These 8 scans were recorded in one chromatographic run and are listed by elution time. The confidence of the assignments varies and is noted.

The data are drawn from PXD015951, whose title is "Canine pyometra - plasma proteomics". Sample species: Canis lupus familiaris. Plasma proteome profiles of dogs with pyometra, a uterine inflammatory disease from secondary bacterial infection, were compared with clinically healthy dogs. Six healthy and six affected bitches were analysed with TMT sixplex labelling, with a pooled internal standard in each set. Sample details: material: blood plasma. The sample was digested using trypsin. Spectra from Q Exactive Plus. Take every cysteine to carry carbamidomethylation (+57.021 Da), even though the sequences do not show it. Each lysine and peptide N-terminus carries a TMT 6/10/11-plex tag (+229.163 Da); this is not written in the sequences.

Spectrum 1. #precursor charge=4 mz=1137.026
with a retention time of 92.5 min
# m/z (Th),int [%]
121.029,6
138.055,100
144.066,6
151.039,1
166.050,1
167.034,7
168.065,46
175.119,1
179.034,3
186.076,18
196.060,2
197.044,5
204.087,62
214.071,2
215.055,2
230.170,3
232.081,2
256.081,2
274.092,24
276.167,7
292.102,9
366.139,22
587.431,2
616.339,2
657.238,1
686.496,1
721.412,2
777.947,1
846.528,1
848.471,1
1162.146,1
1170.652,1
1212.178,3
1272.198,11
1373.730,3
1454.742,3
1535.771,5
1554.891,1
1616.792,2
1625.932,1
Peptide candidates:
1. KVCPQCPLLAPLN(HexNAc4Hex5NeuAc2)DTR - 90%
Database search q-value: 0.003 | Taxon: Canis lupus
Peaks accounted for: 138.055 (ox HexNAc fragment), 144.066 (ox HexNAc fragment), 168.065 (ox HexNAc-2H2O), 175.119 (y1), 186.076 (ox HexNAc-H2O), 204.087 (ox HexNAc), 230.170 (cleaved tag), 274.092 (ox NeuAc-H2O), 276.167 (y2), 292.102 (ox NeuAc), 366.139 (ox HexHexNAc), 587.431 (b1), 616.339 (b6++), 657.238 (ox HexHexNAcNeuAc), 686.496 (b2), 721.412 (b8++), 777.947 (b9++), 846.528 (b3), 848.471 (Y1+++), 1170.652 (Y0++), 1272.198 (Y1++), 1373.730 (Y2++), 1535.771 (Y4++), 1554.891 (b9), 1625.932 (b10)

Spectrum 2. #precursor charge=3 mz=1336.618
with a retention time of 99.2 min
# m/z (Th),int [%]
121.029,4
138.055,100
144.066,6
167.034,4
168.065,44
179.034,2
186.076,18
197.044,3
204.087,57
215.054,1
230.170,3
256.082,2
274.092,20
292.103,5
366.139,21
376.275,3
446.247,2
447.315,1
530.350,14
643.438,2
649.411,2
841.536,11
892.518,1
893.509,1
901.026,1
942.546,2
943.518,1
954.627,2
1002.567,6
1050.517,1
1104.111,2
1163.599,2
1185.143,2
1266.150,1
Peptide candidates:
1. TDN(HexNAc4Hex5NeuAc2)STVIPTLPGK with an M+2 precursor - 90%
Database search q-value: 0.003
Peaks accounted for: 138.055 (ox HexNAc fragment), 144.066 (ox HexNAc fragment), 168.065 (ox HexNAc-2H2O), 186.076 (ox HexNAc-H2O), 204.087 (ox HexNAc), 230.170 (cleaved tag), 274.092 (ox NeuAc-H2O), 292.103 (ox NeuAc), 366.139 (ox HexHexNAc), 376.275 (y1), 446.247 (b2), 530.350 (y3), 643.438 (y4), 841.536 (y6), 901.026 (Y0++), 954.627 (y7), 1002.567 (Y1++), 1104.111 (Y2++), 1185.143 (Y3++), 1266.150 (Y4++)

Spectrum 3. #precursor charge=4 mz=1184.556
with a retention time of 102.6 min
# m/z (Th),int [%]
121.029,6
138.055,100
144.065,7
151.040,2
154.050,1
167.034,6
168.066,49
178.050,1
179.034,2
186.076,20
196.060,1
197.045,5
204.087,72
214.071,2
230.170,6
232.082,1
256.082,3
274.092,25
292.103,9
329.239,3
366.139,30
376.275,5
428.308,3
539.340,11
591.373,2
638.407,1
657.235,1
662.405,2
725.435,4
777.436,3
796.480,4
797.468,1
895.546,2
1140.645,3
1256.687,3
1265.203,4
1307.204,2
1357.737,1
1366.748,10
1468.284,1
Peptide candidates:
1. VVYADN(HexNAc4Hex5NeuAc2)GTVLQGSTVASVYK with an M+1 precursor - 90%
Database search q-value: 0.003 | Taxon: Canis lupus
Peaks accounted for: 138.055 (ox HexNAc fragment), 144.065 (ox HexNAc fragment), 168.066 (ox HexNAc-2H2O), 186.076 (ox HexNAc-H2O), 204.087 (ox HexNAc), 230.170 (cleaved tag), 274.092 (ox NeuAc-H2O), 292.103 (ox NeuAc), 329.239 (b1), 366.139 (ox HexHexNAc), 376.275 (y1), 428.308 (b2), 539.340 (y2), 591.373 (b3), 638.407 (y3), 657.235 (ox HexHexNAcNeuAc), 662.405 (b4), 725.435 (y4), 777.436 (b5), 796.480 (y5), 895.546 (y6), 1140.645 (y9), 1265.203 (Y0++), 1366.748 (Y1++), 1468.284 (Y2++)

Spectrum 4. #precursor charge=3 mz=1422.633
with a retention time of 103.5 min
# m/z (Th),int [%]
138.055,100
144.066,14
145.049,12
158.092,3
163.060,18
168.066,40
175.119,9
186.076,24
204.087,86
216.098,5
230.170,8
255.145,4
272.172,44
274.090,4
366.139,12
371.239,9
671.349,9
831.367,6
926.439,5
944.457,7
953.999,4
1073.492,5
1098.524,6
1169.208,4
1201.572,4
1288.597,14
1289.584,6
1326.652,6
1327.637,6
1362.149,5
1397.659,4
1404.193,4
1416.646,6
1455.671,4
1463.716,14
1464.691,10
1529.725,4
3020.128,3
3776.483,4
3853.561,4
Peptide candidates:
1. MN(HexNAc2Hex7)FTATVEALQSQELCGNEVPR with an M+2 precursor - 90%
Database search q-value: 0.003
Peaks accounted for: 138.055 (ox HexNAc fragment), 144.066 (ox HexNAc fragment), 158.092 (y1-NH3), 168.066 (ox HexNAc-2H2O), 175.119 (y1), 186.076 (ox HexNAc-H2O), 204.087 (ox HexNAc), 216.098 (int(QS)), 230.170 (cleaved tag), 255.145 (y2-NH3), 272.172 (y2), 366.139 (ox HexHexNAc), 371.239 (y3), 671.349 (y6), 831.367 (y7), 926.439 (y8-H2O), 944.457 (y8), 1073.492 (y9), 1201.572 (y10), 1288.597 (y11), 1362.149 (Y0++), 1416.646 (y12), 1463.716 (Y1++), 1529.725 (y13)

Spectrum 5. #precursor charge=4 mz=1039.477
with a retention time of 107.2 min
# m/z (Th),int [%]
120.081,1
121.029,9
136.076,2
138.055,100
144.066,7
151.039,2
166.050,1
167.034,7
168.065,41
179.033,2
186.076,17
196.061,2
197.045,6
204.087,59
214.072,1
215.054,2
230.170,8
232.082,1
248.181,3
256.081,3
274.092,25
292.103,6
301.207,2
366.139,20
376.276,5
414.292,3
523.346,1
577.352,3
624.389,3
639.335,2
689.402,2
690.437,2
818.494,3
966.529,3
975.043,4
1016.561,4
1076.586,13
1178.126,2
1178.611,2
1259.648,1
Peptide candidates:
1. ALYLQYTNETFK plus an N-glycan near 2206 Da; its composition is open - 90%
Peaks accounted for: 120.081 (immonium F), 136.076 (immonium Y), 138.055 (ox HexNAc fragment), 144.066 (ox HexNAc fragment), 168.065 (ox HexNAc-2H2O), 186.076 (ox HexNAc-H2O), 204.087 (ox HexNAc), 230.170 (cleaved tag), 274.092 (ox NeuAc-H2O), 292.103 (ox NeuAc), 301.207 (b1), 366.139 (ox HexHexNAc), 376.276 (y1), 414.292 (b2), 523.346 (y2), 577.352 (b3), 624.389 (y3), 690.437 (b4), 818.494 (b5), 975.043 (Y0++), 1076.586 (Y1++), 1178.126 (Y2++), 1259.648 (y8)

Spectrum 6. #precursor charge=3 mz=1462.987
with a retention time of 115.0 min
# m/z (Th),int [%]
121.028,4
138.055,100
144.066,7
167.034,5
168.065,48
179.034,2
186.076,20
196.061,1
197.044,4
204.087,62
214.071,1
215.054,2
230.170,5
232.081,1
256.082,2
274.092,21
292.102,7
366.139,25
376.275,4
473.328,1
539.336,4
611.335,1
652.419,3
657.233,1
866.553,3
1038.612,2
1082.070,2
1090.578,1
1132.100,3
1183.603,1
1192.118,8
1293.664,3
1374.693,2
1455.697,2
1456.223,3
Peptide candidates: no reliable match

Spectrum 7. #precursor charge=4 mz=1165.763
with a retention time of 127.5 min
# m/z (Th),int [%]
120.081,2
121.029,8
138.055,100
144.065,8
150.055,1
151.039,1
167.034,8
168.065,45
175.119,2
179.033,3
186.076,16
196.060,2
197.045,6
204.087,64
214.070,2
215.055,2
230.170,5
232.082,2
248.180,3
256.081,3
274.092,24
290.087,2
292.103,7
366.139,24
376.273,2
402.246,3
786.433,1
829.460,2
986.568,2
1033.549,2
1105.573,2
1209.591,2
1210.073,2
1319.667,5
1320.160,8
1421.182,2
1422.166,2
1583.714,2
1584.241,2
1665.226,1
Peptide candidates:
1. DCNNSGILEVAGFALQDINR, glycosylated (about 2223 Da of glycan, composition uncertain), taking the precursor as the M+2 isotope peak - 90%
Peaks accounted for: 120.081 (immonium F), 138.055 (ox HexNAc fragment), 144.065 (ox HexNAc fragment), 168.065 (ox HexNAc-2H2O), 175.119 (y1), 186.076 (ox HexNAc-H2O), 204.087 (ox HexNAc), 230.170 (cleaved tag), 366.139 (ox HexHexNAc), 402.246 (y3), 829.460 (y7), 1033.549 (y9), 1319.667 (Y1++), 1320.160 (Y1++ M+1), 1421.182 (Y2++)

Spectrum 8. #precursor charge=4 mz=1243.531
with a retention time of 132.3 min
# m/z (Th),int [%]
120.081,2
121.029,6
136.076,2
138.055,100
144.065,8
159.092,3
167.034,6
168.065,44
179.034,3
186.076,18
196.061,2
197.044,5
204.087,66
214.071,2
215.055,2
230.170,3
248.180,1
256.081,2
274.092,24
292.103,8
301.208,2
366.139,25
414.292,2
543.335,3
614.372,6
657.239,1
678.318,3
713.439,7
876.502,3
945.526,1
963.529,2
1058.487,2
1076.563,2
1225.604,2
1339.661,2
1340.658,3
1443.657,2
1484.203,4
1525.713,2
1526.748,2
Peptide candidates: unassigned